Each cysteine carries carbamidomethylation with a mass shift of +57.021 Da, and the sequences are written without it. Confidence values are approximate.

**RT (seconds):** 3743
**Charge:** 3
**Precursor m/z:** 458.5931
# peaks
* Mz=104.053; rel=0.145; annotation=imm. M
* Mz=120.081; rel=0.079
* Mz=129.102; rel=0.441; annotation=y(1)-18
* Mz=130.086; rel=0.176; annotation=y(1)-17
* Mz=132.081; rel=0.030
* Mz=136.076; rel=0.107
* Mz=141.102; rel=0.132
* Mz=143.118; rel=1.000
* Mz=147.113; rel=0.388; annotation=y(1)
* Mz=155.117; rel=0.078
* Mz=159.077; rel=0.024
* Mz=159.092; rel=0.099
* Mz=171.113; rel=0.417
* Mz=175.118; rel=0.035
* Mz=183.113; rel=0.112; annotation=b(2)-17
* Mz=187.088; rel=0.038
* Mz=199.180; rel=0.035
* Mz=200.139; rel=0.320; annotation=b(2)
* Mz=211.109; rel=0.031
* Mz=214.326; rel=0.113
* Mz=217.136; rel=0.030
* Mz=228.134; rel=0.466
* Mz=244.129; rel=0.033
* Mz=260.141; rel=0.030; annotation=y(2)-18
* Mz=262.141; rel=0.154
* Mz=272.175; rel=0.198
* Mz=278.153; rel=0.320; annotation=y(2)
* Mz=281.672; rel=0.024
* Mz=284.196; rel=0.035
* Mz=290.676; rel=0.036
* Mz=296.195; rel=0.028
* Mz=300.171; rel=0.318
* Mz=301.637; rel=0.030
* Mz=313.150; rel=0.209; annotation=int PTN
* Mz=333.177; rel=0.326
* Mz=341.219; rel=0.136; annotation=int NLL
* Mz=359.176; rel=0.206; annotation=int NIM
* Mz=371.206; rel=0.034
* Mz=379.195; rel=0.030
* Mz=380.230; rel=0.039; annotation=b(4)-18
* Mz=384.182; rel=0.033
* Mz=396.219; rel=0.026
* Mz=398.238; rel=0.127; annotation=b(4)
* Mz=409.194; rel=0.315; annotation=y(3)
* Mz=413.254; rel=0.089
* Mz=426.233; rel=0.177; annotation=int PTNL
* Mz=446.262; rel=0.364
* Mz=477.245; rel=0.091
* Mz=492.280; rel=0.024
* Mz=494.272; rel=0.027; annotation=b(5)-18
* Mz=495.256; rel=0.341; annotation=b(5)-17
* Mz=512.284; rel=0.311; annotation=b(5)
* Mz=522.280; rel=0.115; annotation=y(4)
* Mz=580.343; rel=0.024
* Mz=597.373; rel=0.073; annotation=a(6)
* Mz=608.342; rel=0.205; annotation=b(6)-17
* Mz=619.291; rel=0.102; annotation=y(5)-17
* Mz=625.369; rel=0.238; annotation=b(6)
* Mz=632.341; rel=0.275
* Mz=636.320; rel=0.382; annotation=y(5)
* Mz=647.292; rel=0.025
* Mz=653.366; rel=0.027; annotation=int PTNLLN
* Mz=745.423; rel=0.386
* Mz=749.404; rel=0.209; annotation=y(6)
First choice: KAPTNLLNIMMK, very strong
PTMs: none
Cleavages seen: 9 of 11
Observed mass: 1372.757 Da

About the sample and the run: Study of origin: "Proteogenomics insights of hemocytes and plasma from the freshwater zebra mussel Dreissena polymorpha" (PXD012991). The sample comes from Dreissena polymorpha. Proteogenomic study of zebra mussel hemolymph combining RNA-seq-derived protein databases with shotgun proteomics to discover immune proteins in hemocytes and plasma. Four hemolymph-derived protein samples were analysed. Digestion enzyme: trypsin. What were the spectra measured on? Q Exactive.